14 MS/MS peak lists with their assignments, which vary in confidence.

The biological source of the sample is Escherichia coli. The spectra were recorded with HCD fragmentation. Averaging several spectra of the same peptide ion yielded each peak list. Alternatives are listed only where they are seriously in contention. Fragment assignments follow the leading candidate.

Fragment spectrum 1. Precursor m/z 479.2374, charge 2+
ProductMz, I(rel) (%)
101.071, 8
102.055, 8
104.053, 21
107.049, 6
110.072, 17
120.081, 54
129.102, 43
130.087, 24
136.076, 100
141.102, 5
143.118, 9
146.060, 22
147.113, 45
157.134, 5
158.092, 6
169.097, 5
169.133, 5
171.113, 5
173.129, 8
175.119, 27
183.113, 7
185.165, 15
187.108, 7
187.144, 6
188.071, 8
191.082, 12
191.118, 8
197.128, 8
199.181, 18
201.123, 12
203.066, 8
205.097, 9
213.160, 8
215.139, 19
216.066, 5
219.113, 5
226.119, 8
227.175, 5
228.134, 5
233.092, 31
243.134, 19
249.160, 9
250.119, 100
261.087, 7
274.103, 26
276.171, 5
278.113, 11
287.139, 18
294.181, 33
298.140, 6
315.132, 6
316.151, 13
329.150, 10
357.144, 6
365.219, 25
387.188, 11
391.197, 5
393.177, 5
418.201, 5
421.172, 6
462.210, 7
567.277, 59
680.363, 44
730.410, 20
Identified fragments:
147.113	y1
294.181	y2
365.219	y3
567.277	y5
680.363	y6
278.113	b2
391.197	b3
129.102	y1-18
130.087	y1-17
276.171	y2-18
261.087	b2-17
250.119	a2
173.129	int. LS-28
183.113	int. LS-18
191.118	int. AF-28
201.123	int. LS
203.066	int. SD
219.113	int. AF
274.103	int. SDA
298.140	int. LSD-18
316.151	int. LSD
387.188	int. LSDA
421.172	int. SDAF
120.081	immonium F
136.076	immonium Y
Interpretation: NYLSDAFK
Estimated probability: 0.99
Alternative assignments: none close
Elemental formula: C44H64N10O14

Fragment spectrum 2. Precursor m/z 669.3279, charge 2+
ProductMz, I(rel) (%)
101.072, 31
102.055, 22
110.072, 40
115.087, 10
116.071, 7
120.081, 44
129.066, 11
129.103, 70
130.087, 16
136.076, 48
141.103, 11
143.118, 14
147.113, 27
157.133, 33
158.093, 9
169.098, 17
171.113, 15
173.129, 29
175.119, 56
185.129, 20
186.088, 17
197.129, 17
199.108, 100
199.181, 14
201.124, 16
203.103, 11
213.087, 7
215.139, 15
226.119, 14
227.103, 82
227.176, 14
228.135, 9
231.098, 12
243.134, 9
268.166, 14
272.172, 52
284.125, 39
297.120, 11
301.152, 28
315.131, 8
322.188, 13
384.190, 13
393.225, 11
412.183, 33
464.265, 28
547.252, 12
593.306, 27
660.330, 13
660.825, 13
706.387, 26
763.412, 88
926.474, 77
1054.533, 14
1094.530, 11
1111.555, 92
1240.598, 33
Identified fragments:
175.119	y1
322.188	y2
393.225	y3
464.265	y4
593.306	y5
706.387	y6
763.412	y7
926.474	y8
1054.533	y9
1111.555	y10
1240.598	y11
227.103	b2
284.125	b3
412.183	b4
158.093	y1-17
1094.530	y10-17
199.108	a2
384.190	a4
660.330	parent-18^2
143.118	int. GL-28
171.113	int. GL
186.088	int. GQ
215.139	int. LE-28
243.134	int. LE
297.120	int. EGQ-18
315.131	int. EGQ
101.072	immonium Q
102.055	immonium E
120.081	immonium F
136.076	immonium Y
660.825	parent-18^2 isotope
Interpretation: PEGQYGLEAAFR
Estimated probability: 0.99
Alternative assignments: none close
Elemental formula: C60H88N16O19

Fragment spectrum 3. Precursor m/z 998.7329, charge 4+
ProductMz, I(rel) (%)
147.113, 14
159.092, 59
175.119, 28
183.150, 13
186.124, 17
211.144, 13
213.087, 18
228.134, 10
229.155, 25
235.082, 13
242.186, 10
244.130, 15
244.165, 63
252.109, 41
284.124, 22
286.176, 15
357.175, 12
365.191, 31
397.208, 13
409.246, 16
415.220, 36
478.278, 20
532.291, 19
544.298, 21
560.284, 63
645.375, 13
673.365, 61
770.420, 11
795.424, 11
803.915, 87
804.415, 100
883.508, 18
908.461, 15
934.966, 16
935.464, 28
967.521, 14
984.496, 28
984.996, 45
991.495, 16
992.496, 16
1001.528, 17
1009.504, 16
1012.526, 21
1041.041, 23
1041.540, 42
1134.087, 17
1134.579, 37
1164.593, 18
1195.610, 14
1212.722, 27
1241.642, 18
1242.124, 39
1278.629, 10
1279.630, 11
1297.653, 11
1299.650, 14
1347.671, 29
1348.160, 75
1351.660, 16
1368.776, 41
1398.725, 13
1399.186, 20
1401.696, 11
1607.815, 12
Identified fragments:
175.119	y1
1351.660	y13
803.915	y15^2
934.966	y17^2
984.496	y18^2
1041.041	y19^2
1134.087	y20^2
1241.642	y22^2
1347.671	y24^2
252.109	b2
365.191	b3
478.278	b4
935.464	y8-17
235.082	b2-17
159.092	immonium W
804.415	y15^2 isotope
984.996	y18^2 isotope
1041.540	y19^2 isotope
1134.579	y20^2 isotope
1242.124	y22^2 isotope
1348.160	y24^2 isotope
Interpretation: NHLLTN(deam)TN(deam)TWTPDSQWLVFDVRPSGASFTGETIER
Estimated probability: 0.45
Alternative assignments: NHLLTN(deam)TNTWTPDSQ(deam)WLVFDVRPSGASFTGETIER (confidence 0.30); NHLLTNTN(deam)TWTPDSQ(deam)WLVFDVRPSGASFTGETIER (confidence 0.10)
The doubt is over which residue is modified.

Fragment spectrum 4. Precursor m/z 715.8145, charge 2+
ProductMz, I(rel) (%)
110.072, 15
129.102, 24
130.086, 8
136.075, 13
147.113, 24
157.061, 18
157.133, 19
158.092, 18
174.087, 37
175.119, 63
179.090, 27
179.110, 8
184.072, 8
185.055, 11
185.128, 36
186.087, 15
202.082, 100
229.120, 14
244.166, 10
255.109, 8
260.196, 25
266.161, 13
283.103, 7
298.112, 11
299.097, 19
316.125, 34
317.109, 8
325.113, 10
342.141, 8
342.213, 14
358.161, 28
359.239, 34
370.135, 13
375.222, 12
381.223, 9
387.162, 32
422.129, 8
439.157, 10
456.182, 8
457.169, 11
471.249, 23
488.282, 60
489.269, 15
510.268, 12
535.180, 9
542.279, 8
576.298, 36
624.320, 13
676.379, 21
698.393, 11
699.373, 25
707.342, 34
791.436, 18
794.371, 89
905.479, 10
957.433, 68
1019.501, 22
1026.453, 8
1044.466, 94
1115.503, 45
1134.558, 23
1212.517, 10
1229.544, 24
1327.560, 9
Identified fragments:
147.113	y1
260.196	y2
375.222	y3
489.269	y4
576.298	y5
707.342	y6
794.371	y7
957.433	y8
1044.466	y9
1115.503	y10
1229.544	y11
202.082	b2
316.125	b3
387.162	b4
129.102	y1-18
130.086	y1-17
471.249	y4-18
1026.453	y9-18
1212.517	y11-17
184.072	b2-18
185.055	b2-17
298.112	b3-18
299.097	b3-17
370.135	b4-17
456.182	b5-18
457.169	b5-17
174.087	a2
158.092	int. NA-28
186.087	int. NA
229.120	int. DL
317.109	int. SND
136.075	immonium Y
Interpretation: NSNASYSMSNDLK
Estimated probability: 0.99
Alternative assignments: none close
Elemental formula: C57H91N17O24S

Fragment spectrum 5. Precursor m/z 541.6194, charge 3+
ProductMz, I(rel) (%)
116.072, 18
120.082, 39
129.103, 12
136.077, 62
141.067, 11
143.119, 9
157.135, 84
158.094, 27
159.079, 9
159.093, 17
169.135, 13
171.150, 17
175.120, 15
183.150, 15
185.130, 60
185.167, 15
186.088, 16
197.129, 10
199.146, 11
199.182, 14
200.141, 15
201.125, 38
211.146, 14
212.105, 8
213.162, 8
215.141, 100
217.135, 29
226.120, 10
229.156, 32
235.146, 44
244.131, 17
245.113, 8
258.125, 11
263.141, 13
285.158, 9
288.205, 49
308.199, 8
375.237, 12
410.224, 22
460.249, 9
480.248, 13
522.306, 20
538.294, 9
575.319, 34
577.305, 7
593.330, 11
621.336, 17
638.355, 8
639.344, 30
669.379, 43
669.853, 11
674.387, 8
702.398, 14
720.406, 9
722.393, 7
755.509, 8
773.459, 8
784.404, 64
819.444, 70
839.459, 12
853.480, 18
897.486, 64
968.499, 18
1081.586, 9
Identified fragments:
175.120	y1
288.205	y2
702.398	y5
839.459	y6
968.499	y7
1081.586	y8
669.853	y10^2
186.088	b2
285.158	b3
784.404	b7
158.094	a2
159.093	immonium W
Interpretation: NAVAWIEHWLDLR
Estimated probability: 0.99
Alternative assignments: none close
Elemental formula: C76H111N21O19

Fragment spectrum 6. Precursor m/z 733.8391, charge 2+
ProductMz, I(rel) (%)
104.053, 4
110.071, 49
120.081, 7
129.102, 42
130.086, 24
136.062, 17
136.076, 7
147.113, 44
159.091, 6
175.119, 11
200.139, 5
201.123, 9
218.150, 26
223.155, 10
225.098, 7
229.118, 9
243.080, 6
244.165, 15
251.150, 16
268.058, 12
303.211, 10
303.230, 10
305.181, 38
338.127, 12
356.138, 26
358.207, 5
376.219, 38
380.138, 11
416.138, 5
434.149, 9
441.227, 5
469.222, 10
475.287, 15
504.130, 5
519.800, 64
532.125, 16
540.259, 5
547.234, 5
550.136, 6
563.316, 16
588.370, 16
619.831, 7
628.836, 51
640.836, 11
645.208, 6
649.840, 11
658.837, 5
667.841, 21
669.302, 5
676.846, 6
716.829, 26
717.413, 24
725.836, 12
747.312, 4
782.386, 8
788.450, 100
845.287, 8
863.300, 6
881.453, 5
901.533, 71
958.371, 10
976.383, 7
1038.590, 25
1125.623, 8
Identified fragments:
147.113	y1
218.150	y2
305.181	y3
376.219	y4
475.287	y5
588.370	y6
717.413	y7
788.450	y8
901.533	y9
1038.590	y10
519.800	y10^2
129.102	y1-18
130.086	y1-17
200.139	y2-18
201.123	y2-17
358.207	y4-18
223.155	int. HL-28
251.150	int. HL
104.053	immonium M
110.071	immonium H
Interpretation: NM(ox)S(ph)HLAELVASAK
Estimated probability: 0.98
Alternative assignments: none close
Elemental formula: C58H100N17O23PS

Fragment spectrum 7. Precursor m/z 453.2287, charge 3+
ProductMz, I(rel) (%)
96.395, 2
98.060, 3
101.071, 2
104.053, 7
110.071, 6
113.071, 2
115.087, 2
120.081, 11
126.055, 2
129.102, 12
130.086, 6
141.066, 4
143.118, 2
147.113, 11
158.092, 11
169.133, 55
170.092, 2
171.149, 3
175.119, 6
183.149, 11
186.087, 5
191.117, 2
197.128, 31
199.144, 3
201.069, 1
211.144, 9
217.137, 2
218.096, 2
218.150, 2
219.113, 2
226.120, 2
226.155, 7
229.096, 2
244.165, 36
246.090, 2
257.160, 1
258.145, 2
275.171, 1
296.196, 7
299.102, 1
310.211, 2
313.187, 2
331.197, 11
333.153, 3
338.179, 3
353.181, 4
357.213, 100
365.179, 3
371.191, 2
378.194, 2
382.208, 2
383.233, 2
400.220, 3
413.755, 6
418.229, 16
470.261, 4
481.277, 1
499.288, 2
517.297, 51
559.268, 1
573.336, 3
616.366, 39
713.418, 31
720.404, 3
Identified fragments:
147.113	y1
218.150	y2
378.194	y7^2
246.090	b2
129.102	y1-18
130.086	y1-17
218.096	a2
104.053	immonium M
110.071	immonium H
Interpretation: MNMILHNNATAK
Estimated probability: 0.90
Alternative assignments: none close
Elemental formula: C56H96N18O17S2

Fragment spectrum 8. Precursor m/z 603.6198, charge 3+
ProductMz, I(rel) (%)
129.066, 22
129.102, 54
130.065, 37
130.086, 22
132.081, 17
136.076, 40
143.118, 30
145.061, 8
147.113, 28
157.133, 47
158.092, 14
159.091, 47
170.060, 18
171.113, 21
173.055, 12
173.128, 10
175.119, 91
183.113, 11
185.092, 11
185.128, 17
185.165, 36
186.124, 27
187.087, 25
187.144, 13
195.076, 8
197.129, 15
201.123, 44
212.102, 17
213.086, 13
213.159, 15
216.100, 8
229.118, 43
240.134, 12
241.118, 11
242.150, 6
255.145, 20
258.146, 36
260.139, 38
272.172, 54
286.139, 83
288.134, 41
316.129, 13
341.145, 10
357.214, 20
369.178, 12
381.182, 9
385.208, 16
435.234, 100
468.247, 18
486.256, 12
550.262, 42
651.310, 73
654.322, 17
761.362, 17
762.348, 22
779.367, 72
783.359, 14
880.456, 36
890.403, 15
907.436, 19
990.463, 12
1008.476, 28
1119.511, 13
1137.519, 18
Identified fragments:
175.119	y1
272.172	y2
435.234	y3
550.262	y4
651.310	y5
779.367	y6
1008.476	y8
1137.519	y9
173.055	b2
286.139	b3
385.208	b4
486.256	b5
158.092	y1-17
255.145	y2-17
761.362	y6-18
381.182	y6-18^2
890.403	y7-17
990.463	y8-18
1119.511	y9-18
468.247	b5-18
654.322	b6-18
783.359	b7-18
145.061	a2
258.146	a3
357.214	a4
143.118	int. GL-28
171.113	int. GL
173.128	int. VT-28
183.113	int. VT-18
185.165	int. LV-28
201.123	int. VT
213.159	int. LV
260.139	int. TW-28
288.134	int. TW
316.129	int. WE
136.076	immonium Y
159.091	immonium W
Interpretation: N(deam)GLVTWETQQTDYPR
Estimated probability: 0.99
Alternative assignments: none close
Elemental formula: C79H117N21O28

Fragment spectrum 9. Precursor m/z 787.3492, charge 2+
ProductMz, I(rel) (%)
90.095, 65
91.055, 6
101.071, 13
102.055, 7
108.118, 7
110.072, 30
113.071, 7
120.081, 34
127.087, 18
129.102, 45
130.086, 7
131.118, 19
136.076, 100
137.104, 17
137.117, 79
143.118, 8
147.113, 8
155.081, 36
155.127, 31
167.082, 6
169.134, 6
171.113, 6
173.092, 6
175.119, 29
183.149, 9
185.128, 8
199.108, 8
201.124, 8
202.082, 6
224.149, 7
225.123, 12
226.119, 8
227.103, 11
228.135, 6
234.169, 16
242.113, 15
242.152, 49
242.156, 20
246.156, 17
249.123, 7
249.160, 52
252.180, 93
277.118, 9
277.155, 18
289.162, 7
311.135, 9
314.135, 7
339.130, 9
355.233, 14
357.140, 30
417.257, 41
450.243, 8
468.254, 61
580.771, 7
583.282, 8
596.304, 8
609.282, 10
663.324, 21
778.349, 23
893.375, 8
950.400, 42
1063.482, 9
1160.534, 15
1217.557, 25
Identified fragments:
175.119	y1
289.162	y2
417.257	y3
663.324	y5
778.349	y6
893.375	y7
950.400	y8
1063.482	y9
1160.534	y10
580.771	y10^2
1217.557	y11
609.282	y11^2
155.081	b2
242.113	b3
357.140	b4
339.130	b4-18
127.087	a2
Interpretation: PGSDGPLGDDMDKNR
Estimated probability: 0.99
Alternative assignments: none close
Elemental formula: C62H100N20O26S

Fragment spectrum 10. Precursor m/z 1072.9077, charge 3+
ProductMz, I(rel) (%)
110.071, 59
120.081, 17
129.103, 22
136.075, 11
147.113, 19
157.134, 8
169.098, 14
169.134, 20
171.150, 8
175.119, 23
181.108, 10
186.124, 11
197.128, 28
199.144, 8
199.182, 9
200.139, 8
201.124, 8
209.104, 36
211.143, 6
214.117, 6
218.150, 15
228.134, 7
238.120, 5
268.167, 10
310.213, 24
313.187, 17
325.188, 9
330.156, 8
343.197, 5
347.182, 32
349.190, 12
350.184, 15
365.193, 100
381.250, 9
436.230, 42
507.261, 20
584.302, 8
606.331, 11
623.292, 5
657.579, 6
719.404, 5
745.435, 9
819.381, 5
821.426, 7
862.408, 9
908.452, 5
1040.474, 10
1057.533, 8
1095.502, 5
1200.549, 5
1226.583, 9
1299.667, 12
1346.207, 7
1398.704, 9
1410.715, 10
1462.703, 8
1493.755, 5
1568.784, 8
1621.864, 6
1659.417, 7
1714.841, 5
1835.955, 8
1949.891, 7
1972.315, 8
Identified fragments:
147.113	y1
218.150	y2
349.190	y3
507.261	y5
606.331	y6
228.134	b2
365.193	b3
436.230	b4
745.435	b7
129.103	y1-18
201.124	y2-17
347.182	b3-18
200.139	a2
169.098	int. AP
169.134	int. PV-28
181.108	int. HA-28
197.128	int. PV
209.104	int. HA
268.167	int. APV
310.213	int. PVI
343.197	int. IAGT
381.250	int. APVI
110.071	immonium H
120.081	immonium F
Interpretation: NLHAPVIIAGTPGTFTHAGTEN(deam)LLALVSAMAK
Estimated probability: 0.90
Alternative assignments: none close
Elemental formula: C144H234N38O43S

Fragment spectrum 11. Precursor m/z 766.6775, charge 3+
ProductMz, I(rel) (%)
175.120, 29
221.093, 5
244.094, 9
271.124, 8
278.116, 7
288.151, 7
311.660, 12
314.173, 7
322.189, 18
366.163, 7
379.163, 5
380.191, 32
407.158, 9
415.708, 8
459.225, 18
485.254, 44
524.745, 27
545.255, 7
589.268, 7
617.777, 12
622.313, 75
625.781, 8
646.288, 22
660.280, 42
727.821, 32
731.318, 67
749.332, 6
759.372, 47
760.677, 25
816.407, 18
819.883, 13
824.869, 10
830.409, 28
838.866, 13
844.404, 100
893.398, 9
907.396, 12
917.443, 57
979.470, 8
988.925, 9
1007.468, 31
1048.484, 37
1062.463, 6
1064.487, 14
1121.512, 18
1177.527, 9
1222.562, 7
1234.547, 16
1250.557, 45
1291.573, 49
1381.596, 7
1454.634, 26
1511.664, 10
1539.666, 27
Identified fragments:
175.120	y1
322.189	y2
485.254	y3
622.313	y4
311.660	y4^2
759.372	y5
380.191	y5^2
830.409	y6
415.708	y6^2
917.443	y7
459.225	y7^2
1048.484	y8
524.745	y8^2
1177.527	y9
589.268	y9^2
1234.547	y10
617.777	y10^2
1291.573	y11
646.288	y11^2
1454.634	y12
727.821	y12^2
819.883	y14^2
288.151	b2
545.255	b4
660.280	b5
731.318	b6
366.163	b6^2
844.404	b7
1007.468	b8
1064.487	b9
1121.512	b10
1250.557	b11
625.781	b11^2
1381.596	b12
1539.666	b14
838.866	b15^2
907.396	b16^2
988.925	b17^2
1062.463	b18^2
271.124	b2-17
816.407	a7
979.470	a8
1222.562	a11
1511.664	a14
760.677	parent-18^3
221.093	int. YG
244.094	int. GGE
278.116	int. YGG
407.158	int. YGGE
Interpretation: MRQEDAIYGGEMSAHHYFR
Estimated probability: 0.99
Alternative assignments: none close
Elemental formula: C99H144N30O30S2

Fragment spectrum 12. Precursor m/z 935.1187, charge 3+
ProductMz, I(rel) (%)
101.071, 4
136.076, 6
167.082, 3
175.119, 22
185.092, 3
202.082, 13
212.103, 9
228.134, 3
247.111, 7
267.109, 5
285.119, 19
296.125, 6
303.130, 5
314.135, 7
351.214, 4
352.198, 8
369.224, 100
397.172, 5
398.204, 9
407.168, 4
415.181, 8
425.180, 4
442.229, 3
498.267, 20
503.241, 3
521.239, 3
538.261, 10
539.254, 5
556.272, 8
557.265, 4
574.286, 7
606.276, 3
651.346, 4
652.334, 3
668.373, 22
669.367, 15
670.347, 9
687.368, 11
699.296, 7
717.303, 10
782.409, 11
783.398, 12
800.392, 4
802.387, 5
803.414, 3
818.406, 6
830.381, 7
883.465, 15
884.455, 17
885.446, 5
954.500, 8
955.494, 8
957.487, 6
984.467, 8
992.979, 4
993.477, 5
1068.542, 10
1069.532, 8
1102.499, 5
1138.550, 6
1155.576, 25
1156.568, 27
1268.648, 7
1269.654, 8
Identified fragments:
175.119	y1
369.224	y3
498.267	y4
668.373	y6
783.398	y7
884.455	y8
955.494	y9
1069.532	y10
1156.568	y11
1269.654	y12
993.477	y19^2
202.082	b2
303.130	b3
503.241	b5
574.286	b6
687.368	b7
818.406	b8
351.214	y3-18
352.198	y3-17
651.346	y6-17
1138.550	y11-18
285.119	b3-18
398.204	b4-18
556.272	b6-18
557.265	b6-17
669.367	b7-18
670.347	b7-17
800.392	b8-18
984.467	b10-18
167.082	int. PS-18
185.092	int. PS
296.125	int. PSE-18
314.135	int. PSE
415.181	int. PSET
101.071	immonium Q
885.446	y8 isotope
Interpretation: NSTLSALMPSETSSQISNATN(deam)GIEPPR
Estimated probability: 0.80
Alternative assignments: NSTLSALMPSETSSQISN(deam)ATNGIEPPR (confidence 0.20)
The doubt is over which residue is modified.

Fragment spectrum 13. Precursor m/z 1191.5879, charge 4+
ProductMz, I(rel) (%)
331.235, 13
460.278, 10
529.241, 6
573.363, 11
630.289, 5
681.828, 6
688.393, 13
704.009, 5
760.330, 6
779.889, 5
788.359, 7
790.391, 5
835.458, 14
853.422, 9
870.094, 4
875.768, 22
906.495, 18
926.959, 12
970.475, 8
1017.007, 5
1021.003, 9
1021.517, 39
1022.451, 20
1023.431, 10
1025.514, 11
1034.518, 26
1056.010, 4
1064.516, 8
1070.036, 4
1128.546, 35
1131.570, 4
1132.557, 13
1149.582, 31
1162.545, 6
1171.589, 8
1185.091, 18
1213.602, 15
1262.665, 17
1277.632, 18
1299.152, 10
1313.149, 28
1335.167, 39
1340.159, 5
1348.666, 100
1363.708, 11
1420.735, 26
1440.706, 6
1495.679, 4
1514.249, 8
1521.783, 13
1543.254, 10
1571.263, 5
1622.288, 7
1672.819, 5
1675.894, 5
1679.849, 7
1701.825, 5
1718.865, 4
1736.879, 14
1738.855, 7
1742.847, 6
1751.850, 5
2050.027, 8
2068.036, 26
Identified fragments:
331.235	y3
460.278	y4
573.363	y5
688.393	y6
835.458	y7
906.495	y8
1021.517	y9
1149.582	y10
1262.665	y11
1363.708	y12
1420.735	y13
1521.783	y14
1679.849	y16
1736.879	y17
2068.036	y20
1034.518	y20^2
1070.036	y21^2
760.330	b6
681.828	b11^2
779.889	b13^2
853.422	b14^2
926.959	b15^2
970.475	b16^2
1021.003	b17^2
1064.516	b18^2
1128.546	b19^2
1185.091	b20^2
790.391	b20^3
1213.602	b21^2
1277.632	b22^2
1313.149	b23^2
875.768	b23^3
1348.666	b24^2
1440.706	b26^2
1514.249	b27^2
1571.263	b29^2
1131.570	y10-18
1132.557	y10-17
1718.865	y17-18
2050.027	y20-18
1025.514	y20-18^2
1056.010	b18-17^2
1340.159	b24-17^2
1742.847	b33-17^2
Interpretation: MVEERDFDAIRPVFFSTSQLGQAAPSFGGTTGTLQDAFDLEALK
Estimated probability: 0.99
Alternative assignments: none close
Elemental formula: C212H324N54O69S

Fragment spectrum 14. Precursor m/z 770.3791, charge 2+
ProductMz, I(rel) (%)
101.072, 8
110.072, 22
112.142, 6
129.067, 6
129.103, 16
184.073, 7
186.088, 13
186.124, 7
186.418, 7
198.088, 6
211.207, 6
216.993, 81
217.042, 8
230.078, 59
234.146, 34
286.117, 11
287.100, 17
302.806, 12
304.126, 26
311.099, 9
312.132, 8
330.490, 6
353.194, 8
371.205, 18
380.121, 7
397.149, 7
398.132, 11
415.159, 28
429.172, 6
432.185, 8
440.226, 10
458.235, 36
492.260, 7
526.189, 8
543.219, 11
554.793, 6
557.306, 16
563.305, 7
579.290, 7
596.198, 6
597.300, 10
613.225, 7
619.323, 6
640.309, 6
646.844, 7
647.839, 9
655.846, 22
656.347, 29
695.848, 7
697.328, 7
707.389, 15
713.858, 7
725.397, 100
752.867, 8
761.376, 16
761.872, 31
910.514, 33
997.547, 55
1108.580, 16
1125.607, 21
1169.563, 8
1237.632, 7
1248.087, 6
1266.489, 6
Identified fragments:
234.146	y2
371.205	y3
458.235	y4
557.306	y5
725.397	y7
910.514	y9
997.547	y10
1125.607	y11
563.305	y11^2
655.846	y13^2
230.078	b2
287.100	b3
415.159	b4
543.219	b5
1169.563	b12
697.328	b14^2
129.103	y1-18
353.194	y3-18
440.226	y4-18
707.389	y7-18
1108.580	y11-17
554.793	y11-17^2
646.844	y13-18^2
397.149	b4-18
398.132	b4-17
526.189	b5-17
613.225	b6-17
761.376	parent-18^2
761.872	parent-17^2
186.088	int. GQ
186.124	int. GK
312.132	int. SHS
429.172	int. DGQQ
492.260	int. PAVSH
579.290	int. PAVSHS
101.072	immonium Q
110.072	immonium H
656.347	y13^2 isotope
Interpretation: NDGQQSGKPAVSHSK
Estimated probability: 0.99
Alternative assignments: none close
Elemental formula: C62H102N22O24